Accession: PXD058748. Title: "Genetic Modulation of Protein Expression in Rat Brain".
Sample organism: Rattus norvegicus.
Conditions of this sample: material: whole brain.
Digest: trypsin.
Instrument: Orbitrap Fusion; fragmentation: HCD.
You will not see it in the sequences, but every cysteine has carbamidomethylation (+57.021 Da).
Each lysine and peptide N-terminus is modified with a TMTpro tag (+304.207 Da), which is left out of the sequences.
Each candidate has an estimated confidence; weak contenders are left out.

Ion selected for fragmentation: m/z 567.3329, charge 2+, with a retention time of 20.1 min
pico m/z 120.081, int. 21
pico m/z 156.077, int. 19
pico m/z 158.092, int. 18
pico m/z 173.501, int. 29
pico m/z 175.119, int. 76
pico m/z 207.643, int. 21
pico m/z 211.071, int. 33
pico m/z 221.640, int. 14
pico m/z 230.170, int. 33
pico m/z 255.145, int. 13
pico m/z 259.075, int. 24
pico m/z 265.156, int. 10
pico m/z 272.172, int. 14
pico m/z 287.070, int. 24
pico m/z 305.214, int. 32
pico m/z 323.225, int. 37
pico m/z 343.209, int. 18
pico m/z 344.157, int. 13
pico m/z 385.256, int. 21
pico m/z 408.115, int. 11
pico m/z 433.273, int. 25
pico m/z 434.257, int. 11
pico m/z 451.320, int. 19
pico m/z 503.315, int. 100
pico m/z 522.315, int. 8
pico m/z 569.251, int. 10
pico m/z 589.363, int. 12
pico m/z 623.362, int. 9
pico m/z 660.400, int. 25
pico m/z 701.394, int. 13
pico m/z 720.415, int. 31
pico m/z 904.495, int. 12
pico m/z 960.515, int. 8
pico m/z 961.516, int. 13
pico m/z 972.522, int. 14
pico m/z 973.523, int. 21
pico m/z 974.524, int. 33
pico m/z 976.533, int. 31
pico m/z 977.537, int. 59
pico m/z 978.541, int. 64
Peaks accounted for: 175.12 is y1 | 701.39 is y7 | 433.27 is b1 | 589.36 is b3 | 660.40 is b4 | 158.09 is y1-NH3 | 344.16 is y3-NH3 | 305.21 is tag ion
Hits:
1. QVGALGER [0.95]
Precursor error: -1.1 ppm
Explained intensity: 21%
Bonds covered: 4 of 7
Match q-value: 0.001
Stretches of unproven order: V2-G3, L5-E7